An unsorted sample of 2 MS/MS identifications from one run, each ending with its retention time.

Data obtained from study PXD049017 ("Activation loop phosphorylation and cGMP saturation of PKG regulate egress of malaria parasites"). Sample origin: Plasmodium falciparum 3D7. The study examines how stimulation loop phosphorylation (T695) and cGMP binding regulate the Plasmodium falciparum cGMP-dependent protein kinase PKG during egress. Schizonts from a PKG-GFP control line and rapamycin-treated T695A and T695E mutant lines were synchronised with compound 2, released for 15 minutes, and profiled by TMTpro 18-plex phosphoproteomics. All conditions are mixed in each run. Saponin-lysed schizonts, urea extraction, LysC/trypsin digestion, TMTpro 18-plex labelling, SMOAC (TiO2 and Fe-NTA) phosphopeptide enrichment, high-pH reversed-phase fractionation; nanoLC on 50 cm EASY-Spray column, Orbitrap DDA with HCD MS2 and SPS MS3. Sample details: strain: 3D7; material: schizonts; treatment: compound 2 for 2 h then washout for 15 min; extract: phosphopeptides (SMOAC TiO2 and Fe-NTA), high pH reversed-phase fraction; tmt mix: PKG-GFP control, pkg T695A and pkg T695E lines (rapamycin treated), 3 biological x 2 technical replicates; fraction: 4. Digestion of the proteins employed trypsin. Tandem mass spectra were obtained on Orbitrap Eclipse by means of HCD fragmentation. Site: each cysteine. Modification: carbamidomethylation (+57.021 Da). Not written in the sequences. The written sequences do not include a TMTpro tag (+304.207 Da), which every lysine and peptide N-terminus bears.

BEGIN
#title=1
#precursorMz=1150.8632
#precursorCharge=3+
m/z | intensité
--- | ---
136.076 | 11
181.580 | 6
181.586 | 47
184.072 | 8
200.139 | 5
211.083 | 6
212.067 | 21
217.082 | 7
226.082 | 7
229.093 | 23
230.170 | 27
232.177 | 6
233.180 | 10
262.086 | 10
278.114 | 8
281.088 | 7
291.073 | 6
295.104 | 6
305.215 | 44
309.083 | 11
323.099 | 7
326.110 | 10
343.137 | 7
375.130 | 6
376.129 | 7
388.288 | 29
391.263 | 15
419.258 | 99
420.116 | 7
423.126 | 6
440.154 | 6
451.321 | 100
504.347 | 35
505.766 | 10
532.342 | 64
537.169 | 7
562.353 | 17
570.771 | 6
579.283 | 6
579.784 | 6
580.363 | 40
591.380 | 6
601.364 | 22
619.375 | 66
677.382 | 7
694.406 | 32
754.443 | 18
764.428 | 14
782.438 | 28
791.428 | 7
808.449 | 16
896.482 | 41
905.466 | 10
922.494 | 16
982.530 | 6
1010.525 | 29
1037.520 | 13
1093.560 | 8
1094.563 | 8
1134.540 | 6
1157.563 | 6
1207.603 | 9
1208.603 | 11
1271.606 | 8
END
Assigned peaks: imm(Y) = 136.08, int(TD) = 217.08, int(NN) = 229.09, int(NM[+15.9949]) = 262.09, int(YN) = 278.11, tag ion = 305.22, int(NNN) = 343.14, int(NNM[+15.9949]) = 376.13, a1 = 391.26, b1 = 419.26, y1 = 451.32, a2 = 504.35, b2 = 532.34, y2-H2O = 562.35, y2 = 580.36, a3 = 591.38, b3-H2O = 601.36, b3 = 619.38, y3-NH3 = 677.38, y3 = 694.41, a4 = 754.44, b4-H2O = 764.43, b4 = 782.44, y4-NH3 = 791.43, y4 = 808.45, b5 = 896.48, y5-NH3 = 905.47, y5 = 922.49, a6 = 982.53, b6 = 1010.53, y6 = 1037.52, b7-CH4SO = 1093.56, b7-CH4SO iso1 = 1094.56, y7-NH3 = 1134.54, b7 = 1157.56, b8-CH4SO = 1207.60, b8-CH4SO iso1 = 1208.60, b8 = 1271.61
Peptide: NISYNNM[+15.9949]NLTDENNNNNNDNNNEK
Confidence: very high
Competing matches: none
Elution time: 54.4 minutes

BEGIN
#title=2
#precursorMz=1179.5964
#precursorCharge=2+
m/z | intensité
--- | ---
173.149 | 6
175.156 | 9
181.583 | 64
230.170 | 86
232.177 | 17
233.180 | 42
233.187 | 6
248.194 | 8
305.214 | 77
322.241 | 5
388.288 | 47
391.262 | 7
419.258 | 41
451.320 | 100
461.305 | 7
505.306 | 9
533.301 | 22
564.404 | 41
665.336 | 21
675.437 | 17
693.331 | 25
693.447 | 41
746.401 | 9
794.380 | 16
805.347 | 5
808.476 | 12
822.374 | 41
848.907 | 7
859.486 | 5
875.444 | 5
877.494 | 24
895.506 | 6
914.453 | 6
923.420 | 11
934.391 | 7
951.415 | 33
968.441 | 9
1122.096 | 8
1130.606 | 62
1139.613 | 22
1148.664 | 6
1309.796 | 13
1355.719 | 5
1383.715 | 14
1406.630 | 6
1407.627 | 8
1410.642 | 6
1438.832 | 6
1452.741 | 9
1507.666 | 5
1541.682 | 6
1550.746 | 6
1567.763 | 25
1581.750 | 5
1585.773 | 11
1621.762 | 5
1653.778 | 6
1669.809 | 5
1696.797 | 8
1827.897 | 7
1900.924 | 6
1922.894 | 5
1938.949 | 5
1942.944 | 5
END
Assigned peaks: tag ion = 305.21, a1 = 391.26, b1 = 419.26, y1 = 451.32, a2 = 505.31, b2 = 533.30, y2 = 564.40, a3 = 665.34, y3-H2O = 675.44, b3 = 693.33, y3 = 693.45, a4 = 794.38, b4-NH3 = 805.35, y4 = 808.48, b4 = 822.37, b9-H3PO4++ = 848.91, y5-H3PO4 = 877.49, a5 = 923.42, b5-NH3 = 934.39, b5 = 951.42, prec-H3PO4++ = 1130.61, y6-H3PO4 = 1309.80, a6 = 1355.72, b6 = 1383.72, y7-H3PO4 = 1438.83, b7-H3PO4 = 1452.74, b8-H3PO4 = 1567.76, b9-H3PO4 = 1696.80, y10-NH3 = 1922.89
Peptide: NNCEEKS[+79.9663]DELK
Confidence: very high
Competing matches: none
Elution time: 51.6 minutes